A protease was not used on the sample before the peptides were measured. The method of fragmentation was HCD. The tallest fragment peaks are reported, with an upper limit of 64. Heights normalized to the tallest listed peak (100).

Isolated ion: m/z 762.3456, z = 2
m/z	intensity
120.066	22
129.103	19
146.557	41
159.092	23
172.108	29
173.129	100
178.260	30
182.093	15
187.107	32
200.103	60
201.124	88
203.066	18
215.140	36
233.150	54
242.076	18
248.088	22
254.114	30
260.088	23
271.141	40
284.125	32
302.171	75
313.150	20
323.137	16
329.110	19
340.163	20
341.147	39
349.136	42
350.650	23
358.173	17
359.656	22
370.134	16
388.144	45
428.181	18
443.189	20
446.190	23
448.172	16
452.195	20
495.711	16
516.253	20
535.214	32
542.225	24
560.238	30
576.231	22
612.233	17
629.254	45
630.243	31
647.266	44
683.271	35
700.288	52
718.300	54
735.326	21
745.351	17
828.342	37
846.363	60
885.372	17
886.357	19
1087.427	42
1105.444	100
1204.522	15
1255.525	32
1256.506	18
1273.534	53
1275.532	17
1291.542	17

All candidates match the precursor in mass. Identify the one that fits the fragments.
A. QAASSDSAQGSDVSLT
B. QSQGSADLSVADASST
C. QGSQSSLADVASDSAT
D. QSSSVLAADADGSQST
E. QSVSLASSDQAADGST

Best fit: A
Count the b and y ions that match: 12 for A, 1 for B, 1 for C, 1 for D and 1 for E.

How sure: high, 99%
Assigned peaks: 120.066: y1; 172.108: a2; 173.129: internal SL-CO; 182.093: b2-H2O; 187.107: internal VS; 200.103: b2; 201.124: internal SL; 203.066: internal SD; 215.140: y2-H2O; 233.150: y2; 242.076: internal GSD-H2O; 254.114: b3-NH3; 260.088: internal GSD; 271.141: b3; 302.171: y3-H2O; 340.163: b4-H2O; 341.147: b4-NH3; 358.173: b4; 388.144: internal QGSD; 428.181: b5-NH3; 542.225: b6-H2O; 560.238: b6; 629.254: b7-H2O; 630.243: b7-NH3; 647.266: b7; 700.288: b8-H2O; 718.300: b8; 828.342: b9-H2O; 846.363: b9; 885.372: b10-H2O; 886.357: b10-NH3; 1087.427: b12-H2O; 1105.444: b12; 1204.522: b13; 1273.534: b14-H2O; 1291.542: b14